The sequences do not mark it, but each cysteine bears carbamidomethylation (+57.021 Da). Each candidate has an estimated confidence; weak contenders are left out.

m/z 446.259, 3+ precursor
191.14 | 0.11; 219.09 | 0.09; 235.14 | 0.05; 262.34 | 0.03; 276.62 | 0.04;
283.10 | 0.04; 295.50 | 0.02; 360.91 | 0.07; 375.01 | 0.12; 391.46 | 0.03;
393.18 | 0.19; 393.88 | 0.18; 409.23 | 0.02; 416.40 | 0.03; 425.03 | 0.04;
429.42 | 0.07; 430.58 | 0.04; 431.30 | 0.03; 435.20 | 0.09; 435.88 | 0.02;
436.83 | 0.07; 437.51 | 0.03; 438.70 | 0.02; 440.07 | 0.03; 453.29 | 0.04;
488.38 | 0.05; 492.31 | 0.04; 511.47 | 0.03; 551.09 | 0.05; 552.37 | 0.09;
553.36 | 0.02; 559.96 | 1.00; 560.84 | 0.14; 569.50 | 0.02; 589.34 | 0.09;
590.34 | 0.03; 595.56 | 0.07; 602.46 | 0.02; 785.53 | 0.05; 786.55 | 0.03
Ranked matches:
  FAPHVPVTLLDK (0.99)
Modifications: none
Formula: C64H101N15O16
Theoretical neutral mass: 1335.7551 Da
Matched intensity: 65%
Taxon: Trypanosoma brucei
Stretches of unproven order: P6-V7, L9-K12
Peak annotations: {"y10^2+": 559.96, "y7^2+": 393.18, "b7^2+": 375.01, "a2": 191.14, "b5": 552.37, "b4-18": 435.20, "b2": 219.09, "y5": 589.34, "y11^2+": 595.56, "y4": 488.38, "y7": 785.53, "b4": 453.29, "y7 13C": 786.55, "y9^2+": 511.47, "y5 13C": 590.34, "b5 13C": 553.36}

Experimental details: The sample analysed here came from Trypanosoma brucei brucei TREU927. Sample conditions: strain: TREU927; material: affinity-purified mitoribosomal small subunit assembly intermediate. The enzyme used for digestion was trypsin. The spectra were recorded on LTQ Orbitrap Elite. Fragments were measured at unit resolution, so match them within 0.5 m/z.